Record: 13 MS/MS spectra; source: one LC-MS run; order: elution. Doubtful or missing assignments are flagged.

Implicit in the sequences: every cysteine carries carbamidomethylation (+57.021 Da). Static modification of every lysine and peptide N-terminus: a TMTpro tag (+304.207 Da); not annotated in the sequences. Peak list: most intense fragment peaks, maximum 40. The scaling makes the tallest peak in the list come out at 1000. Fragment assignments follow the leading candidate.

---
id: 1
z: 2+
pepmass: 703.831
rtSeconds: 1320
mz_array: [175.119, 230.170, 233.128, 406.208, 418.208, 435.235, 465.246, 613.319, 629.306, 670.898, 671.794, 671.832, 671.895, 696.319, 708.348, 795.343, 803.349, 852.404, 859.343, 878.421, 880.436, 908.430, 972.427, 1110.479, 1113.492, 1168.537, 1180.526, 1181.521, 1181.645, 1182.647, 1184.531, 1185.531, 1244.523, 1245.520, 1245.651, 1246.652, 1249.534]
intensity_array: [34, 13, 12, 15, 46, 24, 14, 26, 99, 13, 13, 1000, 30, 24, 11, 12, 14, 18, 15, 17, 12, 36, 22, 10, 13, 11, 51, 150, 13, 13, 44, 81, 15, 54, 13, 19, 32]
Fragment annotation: 175.119 y1; 435.235 y3; 708.348 y5; 465.246 b1; 859.343 b4; 972.427 b5; 418.208 y3-NH3; 878.421 y7-CH4SO; 795.343 b4-CH4SO; 908.430 b5-CH4SO; 1168.537 b7-CH4SO; 671.832 prec-CH4SO++
Possible sequences: {"CM(ox)SCLPYR": 0.90}
Modifications: oxidation on M2
Intensity explained: 61%
Measured neutral mass: 1405.647 Da

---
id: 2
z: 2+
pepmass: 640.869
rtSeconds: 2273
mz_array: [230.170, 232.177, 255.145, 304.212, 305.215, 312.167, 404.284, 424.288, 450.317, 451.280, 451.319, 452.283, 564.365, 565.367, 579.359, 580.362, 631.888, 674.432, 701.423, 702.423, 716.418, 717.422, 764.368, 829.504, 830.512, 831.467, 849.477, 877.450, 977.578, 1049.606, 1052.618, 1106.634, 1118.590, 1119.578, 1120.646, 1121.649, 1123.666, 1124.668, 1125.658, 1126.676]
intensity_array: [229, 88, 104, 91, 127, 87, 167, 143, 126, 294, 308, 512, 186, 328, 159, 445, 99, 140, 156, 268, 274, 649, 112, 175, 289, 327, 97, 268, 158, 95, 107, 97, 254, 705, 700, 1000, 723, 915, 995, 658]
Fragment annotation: 764.368 y7; 877.450 y8; 404.284 b1; 1106.634 b8; 255.145 y2-NH3; 312.167 y3-NH3; 305.215 tag ion
Possible sequences: {"VLGQYSGPR": 0.90}
Modifications: only the fixed ones
Intensity explained: 8%
Measured neutral mass: 1279.723 Da

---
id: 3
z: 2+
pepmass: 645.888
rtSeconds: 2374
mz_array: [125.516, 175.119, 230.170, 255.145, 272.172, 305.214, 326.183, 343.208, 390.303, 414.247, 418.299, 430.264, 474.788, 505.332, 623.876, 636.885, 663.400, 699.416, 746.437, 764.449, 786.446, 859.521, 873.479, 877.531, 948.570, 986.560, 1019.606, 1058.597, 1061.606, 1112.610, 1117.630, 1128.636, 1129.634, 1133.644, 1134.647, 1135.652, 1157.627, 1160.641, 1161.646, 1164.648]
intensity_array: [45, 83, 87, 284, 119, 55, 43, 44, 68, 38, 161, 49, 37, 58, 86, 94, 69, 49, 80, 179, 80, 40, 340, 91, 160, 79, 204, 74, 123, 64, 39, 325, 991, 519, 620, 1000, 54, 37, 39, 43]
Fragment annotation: 175.119 y1; 272.172 y2; 343.208 y3; 414.247 y4; 699.416 y7; 786.446 y8; 873.479 y9; 418.299 b1; 505.332 b2; 663.400 b4; 764.449 b5; 877.531 b6; 948.570 b7; 1019.606 b8; 255.145 y2-NH3; 326.183 y3-NH3; 746.437 b5-H2O; 859.521 b6-H2O; 390.303 a1; 636.885 prec-H2O++; 305.214 tag ion
Possible sequences: {"LSSATIAAPR": 0.99}
Modifications: only the fixed ones
Intensity explained: 35%
Measured neutral mass: 1289.761 Da

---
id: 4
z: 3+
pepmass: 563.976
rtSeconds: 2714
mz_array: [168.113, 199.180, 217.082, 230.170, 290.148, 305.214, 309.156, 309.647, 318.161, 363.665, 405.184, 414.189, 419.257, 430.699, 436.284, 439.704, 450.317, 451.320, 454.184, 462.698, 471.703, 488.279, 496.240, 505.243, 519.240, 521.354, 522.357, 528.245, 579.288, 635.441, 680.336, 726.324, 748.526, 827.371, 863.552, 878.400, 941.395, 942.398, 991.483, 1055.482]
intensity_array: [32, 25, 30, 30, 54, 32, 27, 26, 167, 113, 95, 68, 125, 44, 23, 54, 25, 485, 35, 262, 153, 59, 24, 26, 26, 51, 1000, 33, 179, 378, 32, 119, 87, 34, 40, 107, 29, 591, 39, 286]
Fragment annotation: 451.320 y1; 522.357 y2; 635.441 y3; 748.526 y4; 863.552 y5; 419.257 b1; 579.288 b2; 726.324 b3; 827.371 b4; 942.398 b5; 1055.482 b6; 878.400 b5-CH4SO; 991.483 b6-CH4SO; 217.082 int TD; 305.214 tag ion
Possible sequences: {"NCM(ox)TDLLAK": 0.99}
Modifications: oxidation on M3
Intensity explained: 70%
Measured neutral mass: 1688.906 Da

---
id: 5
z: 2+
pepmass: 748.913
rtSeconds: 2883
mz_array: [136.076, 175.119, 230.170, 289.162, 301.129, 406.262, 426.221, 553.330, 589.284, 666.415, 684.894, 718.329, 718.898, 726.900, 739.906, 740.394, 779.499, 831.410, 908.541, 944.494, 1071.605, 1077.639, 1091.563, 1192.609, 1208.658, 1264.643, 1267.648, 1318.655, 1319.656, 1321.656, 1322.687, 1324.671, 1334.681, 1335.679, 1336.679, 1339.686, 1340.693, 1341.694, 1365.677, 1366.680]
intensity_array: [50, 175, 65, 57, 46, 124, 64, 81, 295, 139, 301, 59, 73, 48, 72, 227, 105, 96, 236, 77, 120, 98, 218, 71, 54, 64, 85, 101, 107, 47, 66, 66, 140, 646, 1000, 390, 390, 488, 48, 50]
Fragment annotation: 175.119 y1; 289.162 y2; 426.221 y3; 589.284 y4; 718.329 y5; 831.410 y6; 944.494 y7; 1091.563 y8; 406.262 b1; 553.330 b2; 666.415 b3; 779.499 b4; 908.541 b5; 1071.605 b6; 1208.658 b7; 739.906 prec-H2O++; 740.394 prec-NH3++; 136.076 immonium Y
Possible sequences: {"TFLLEYHNR": 0.99}
Modifications: only the fixed ones
Intensity explained: 34%
Measured neutral mass: 1495.811 Da

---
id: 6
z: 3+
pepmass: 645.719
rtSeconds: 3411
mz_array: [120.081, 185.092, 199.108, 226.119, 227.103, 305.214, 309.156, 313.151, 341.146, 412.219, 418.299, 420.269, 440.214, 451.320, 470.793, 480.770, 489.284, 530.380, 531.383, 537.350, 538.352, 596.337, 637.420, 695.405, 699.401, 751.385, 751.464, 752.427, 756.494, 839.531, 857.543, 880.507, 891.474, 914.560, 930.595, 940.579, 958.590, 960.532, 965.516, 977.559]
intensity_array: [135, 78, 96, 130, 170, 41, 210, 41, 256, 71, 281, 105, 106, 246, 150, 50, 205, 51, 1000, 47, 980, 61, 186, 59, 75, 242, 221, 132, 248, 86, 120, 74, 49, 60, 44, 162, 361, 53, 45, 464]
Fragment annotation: 451.320 y1; 538.352 y2; 637.420 y3; 751.464 y4; 880.507 y5; 977.559 y6; 489.284 y6++; 418.299 b1; 531.383 b2; 756.494 b4; 857.543 b5; 958.590 b6; 960.532 y6-NH3; 480.770 y6-NH3++; 839.531 b5-H2O; 940.579 b6-H2O; 930.595 a6; 199.108 int TP; 226.119 int PQ; 227.103 int PE; 341.146 int PEN; 440.214 int PENV; 305.214 tag ion
Possible sequences: {"LLPQTTPENVSK": 0.99}
Modifications: only the fixed ones
Intensity explained: 78%
Measured neutral mass: 1934.135 Da

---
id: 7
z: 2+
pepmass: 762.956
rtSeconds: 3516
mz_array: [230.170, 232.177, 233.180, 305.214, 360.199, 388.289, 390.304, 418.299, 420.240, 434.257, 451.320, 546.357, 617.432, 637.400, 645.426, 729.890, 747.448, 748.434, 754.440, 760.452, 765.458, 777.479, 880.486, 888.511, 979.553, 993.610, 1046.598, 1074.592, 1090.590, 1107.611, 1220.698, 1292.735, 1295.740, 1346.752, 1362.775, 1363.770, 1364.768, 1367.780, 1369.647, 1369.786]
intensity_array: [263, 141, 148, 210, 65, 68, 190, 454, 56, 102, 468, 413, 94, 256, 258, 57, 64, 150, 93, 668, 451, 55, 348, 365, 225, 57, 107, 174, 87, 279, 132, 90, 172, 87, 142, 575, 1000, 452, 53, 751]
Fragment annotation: 451.320 y1; 637.400 y2; 765.458 y3; 880.486 y4; 979.553 y5; 1107.611 y6; 418.299 b1; 546.357 b2; 645.426 b3; 760.452 b4; 888.511 b5; 1074.592 b6; 747.448 y3-H2O; 748.434 y3-NH3; 1090.590 y6-NH3; 390.304 a1; 617.432 a3; 1046.598 a6; 754.440 prec-NH3++; 305.214 tag ion
Possible sequences: {"LQVDQWK": 0.99}
Modifications: only the fixed ones
Intensity explained: 55%
Measured neutral mass: 1523.897 Da

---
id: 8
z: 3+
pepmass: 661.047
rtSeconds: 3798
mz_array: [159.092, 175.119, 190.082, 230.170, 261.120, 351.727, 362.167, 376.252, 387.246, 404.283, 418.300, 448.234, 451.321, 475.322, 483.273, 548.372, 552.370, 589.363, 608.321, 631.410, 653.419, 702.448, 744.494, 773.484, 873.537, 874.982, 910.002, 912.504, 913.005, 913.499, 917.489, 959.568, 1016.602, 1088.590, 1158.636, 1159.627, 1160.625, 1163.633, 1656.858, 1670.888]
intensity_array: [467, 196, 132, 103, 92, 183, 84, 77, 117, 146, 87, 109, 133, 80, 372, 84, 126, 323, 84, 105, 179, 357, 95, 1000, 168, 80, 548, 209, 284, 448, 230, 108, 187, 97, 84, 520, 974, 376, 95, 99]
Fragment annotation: 451.321 y1; 552.370 y2; 653.419 y3; 1016.602 y6; 418.300 b1; 483.273 b5++; 608.321 b7++
Possible sequences: {"IFREDYSITTK": 0.90}
Modifications: only the fixed ones
Intensity explained: 13%
Measured neutral mass: 1980.119 Da

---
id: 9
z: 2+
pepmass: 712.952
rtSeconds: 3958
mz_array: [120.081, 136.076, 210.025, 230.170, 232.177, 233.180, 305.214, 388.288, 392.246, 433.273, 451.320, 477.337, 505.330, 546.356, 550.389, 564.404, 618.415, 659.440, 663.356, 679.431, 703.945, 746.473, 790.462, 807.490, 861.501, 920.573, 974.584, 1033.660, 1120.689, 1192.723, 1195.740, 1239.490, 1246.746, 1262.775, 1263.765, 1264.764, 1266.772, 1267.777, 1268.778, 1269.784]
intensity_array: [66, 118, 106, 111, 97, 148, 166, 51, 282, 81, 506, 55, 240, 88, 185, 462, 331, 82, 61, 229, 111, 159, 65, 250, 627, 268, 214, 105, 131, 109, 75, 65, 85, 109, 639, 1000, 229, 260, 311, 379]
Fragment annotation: 451.320 y1; 564.404 y2; 679.431 y3; 807.490 y4; 920.573 y5; 1033.660 y6; 392.246 b1; 505.330 b2; 618.415 b3; 746.473 b4; 861.501 b5; 974.584 b6; 790.462 y4-NH3; 477.337 a2; 703.945 prec-H2O++; 305.214 tag ion
Possible sequences: {"SIIQDLK": 0.95}
Modifications: only the fixed ones
Intensity explained: 47%
Measured neutral mass: 1423.889 Da

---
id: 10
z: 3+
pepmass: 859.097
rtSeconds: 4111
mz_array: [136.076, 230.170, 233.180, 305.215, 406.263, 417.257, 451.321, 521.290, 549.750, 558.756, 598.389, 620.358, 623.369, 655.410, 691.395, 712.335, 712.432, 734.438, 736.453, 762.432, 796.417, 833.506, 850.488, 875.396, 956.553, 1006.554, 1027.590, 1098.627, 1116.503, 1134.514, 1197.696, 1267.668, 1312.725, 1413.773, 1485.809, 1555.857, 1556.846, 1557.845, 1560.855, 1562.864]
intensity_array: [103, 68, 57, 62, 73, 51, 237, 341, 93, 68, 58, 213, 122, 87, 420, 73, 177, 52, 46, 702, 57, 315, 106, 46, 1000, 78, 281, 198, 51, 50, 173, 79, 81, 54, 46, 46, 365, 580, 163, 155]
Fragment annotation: 451.321 y1; 623.369 y3; 736.453 y4; 833.506 y5; 417.257 y5++; 712.335 b3; 875.396 b4; 1134.514 b7; 1116.503 b7-H2O; 136.076 immonium Y; 305.215 tag ion
Possible sequences: {"MM(ox)EYGTTMVSYQPLGDK": 0.45, "M(ox)MEYGTTMVSYQPLGDK": 0.40}
The fragments leave the site open.
Measured neutral mass: 2574.269 Da

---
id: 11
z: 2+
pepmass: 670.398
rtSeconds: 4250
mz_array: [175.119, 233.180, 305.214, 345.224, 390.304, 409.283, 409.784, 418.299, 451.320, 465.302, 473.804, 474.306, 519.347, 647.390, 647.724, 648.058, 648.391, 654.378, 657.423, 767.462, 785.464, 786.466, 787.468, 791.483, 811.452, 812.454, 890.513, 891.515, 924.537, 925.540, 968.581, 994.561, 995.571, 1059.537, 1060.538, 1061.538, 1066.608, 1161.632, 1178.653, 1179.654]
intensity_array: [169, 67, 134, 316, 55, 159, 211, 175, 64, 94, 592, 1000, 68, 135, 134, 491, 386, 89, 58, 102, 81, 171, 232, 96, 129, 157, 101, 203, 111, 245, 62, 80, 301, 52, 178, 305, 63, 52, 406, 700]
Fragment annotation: 175.119 y1; 345.224 y3; 654.378 b3; 767.462 b4; 995.571 b6; 1066.608 b7; 305.214 tag ion
Possible sequences: {"TTFLLDAVR": 0.90}
Modifications: only the fixed ones
Intensity explained: 14%
Measured neutral mass: 1338.781 Da

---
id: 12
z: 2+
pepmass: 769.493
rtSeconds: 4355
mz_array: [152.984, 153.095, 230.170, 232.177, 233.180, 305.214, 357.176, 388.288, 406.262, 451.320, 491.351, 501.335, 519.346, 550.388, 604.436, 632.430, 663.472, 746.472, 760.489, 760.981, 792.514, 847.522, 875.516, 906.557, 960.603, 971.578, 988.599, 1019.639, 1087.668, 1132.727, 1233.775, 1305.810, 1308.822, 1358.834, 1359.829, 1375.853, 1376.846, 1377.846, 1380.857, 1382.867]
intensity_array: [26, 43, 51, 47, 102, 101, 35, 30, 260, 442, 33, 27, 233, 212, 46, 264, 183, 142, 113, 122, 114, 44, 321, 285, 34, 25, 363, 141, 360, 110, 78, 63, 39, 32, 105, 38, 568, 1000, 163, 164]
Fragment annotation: 451.320 y1; 550.388 y2; 663.472 y3; 792.514 y4; 906.557 y5; 1019.639 y6; 1132.727 y7; 406.262 b1; 519.346 b2; 632.430 b3; 746.472 b4; 875.516 b5; 988.599 b6; 1087.668 b7; 501.335 b2-H2O; 971.578 b6-NH3; 491.351 a2; 604.436 a3; 847.522 a5; 960.603 a6; 760.489 prec-H2O++; 760.981 prec-NH3++; 357.176 int INE; 305.214 tag ion
Possible sequences: {"TLINELVK": 0.99}
Modifications: only the fixed ones
Intensity explained: 61%
Measured neutral mass: 1536.971 Da

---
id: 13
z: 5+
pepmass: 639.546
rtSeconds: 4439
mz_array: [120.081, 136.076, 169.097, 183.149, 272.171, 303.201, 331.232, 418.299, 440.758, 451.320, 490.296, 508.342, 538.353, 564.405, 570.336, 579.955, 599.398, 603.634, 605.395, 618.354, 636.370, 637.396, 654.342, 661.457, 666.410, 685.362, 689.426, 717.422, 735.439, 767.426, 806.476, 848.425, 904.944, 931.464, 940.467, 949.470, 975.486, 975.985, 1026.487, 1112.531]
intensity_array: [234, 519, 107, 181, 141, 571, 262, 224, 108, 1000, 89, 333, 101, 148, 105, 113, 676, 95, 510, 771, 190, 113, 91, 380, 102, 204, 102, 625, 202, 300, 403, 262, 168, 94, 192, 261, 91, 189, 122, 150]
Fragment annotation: 451.320 y1; 564.405 y2; 661.457 y3; 331.232 y3++; 490.296 b3; 618.354 b5; 717.422 b6; 689.426 a6; 120.081 immonium F; 136.076 immonium Y
Possible sequences: {"AGGAGVPAFYTSTGYGTLVQEGGSPIK": 0.60, "another sequence or form": 0.40}
Measured neutral mass: 3192.694 Da

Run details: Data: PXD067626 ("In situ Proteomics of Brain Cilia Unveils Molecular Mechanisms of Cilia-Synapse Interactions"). The origin of the sample is Mus musculus. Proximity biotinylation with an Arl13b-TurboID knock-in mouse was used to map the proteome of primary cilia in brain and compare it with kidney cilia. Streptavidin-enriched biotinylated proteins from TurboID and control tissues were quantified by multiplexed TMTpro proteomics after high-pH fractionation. Sample conditions: extract: streptavidin-enriched biotinylated proteins; fraction: fraction 8. Protein digestion was performed with trypsin. Fragmentation: HCD.